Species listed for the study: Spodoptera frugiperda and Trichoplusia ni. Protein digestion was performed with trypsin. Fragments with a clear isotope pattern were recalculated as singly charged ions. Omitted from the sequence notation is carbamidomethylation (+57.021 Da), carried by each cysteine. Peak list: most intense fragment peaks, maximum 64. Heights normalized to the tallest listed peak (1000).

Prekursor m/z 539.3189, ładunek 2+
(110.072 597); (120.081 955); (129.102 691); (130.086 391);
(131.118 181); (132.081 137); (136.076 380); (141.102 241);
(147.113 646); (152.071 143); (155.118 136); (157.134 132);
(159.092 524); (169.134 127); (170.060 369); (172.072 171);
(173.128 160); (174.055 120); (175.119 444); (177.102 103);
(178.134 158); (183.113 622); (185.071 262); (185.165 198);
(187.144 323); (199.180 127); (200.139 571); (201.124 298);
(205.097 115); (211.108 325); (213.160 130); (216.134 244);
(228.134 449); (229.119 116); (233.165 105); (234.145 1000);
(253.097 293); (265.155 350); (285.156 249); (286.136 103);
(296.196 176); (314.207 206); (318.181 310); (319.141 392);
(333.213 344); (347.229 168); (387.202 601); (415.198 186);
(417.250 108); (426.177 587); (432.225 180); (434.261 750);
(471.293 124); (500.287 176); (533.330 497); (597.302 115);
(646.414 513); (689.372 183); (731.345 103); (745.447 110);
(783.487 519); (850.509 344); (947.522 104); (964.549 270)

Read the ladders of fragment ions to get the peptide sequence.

The precursor ion at m/z 539.3189 carries charge 2+, so its neutral mass is 1076.623 Da.

y fragments, read from the C-terminus, starting with one water and one proton (19.018):
y1 147.113: +128.095 = K
y2 234.145: +87.032 = S
y3 333.213: +99.068 = V
y4 434.261: +101.048 = T
y5 533.330: +99.069 = V
y6 646.414: +113.084 = L/I
y8 850.509: +204.095 = a gap (could be F + G, in either order)
y9 964.549: +114.040 = N
From the final y ion to the full peptide (MH+): 113.08 = L/I

In the b series, reading runs from the N-terminus and begins at a proton (1.007):
b2 228.134: +227.127 = a gap (could be A + R, or L/I + N, or Q + V, in either order)
b3 285.156: +57.022 = G
b4 432.225: +147.069 = F

INGFLVTVSK is the matched peptide, and its calculated mass is 1076.623 Da. Note that the steps do not separate L from I.

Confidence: 99%
Matched peaks:
120.081 → immonium F
129.102 → y1-18
130.086 → y1-17
147.113 → y1
172.072 → int(NG)
173.128 → int(VT-28)
177.102 → int(GF-28)
183.113 → int(VT-18)
185.165 → int(LV-28)
200.139 → a2
201.124 → int(VT)
205.097 → int(GF)
211.108 → b2-17
213.160 → int(LV)
216.134 → y2-18
228.134 → b2
234.145 → y2
285.156 → b3
296.196 → int(LVT-18)
314.207 → int(LVT)
318.181 → int(GFL)
319.141 → int(NGF)
333.213 → y3
415.198 → b4-17
417.250 → int(GFLV)
432.225 → b4
434.261 → y4
533.330 → y5
646.414 → y6
850.509 → y8
947.522 → y9-17
964.549 → y9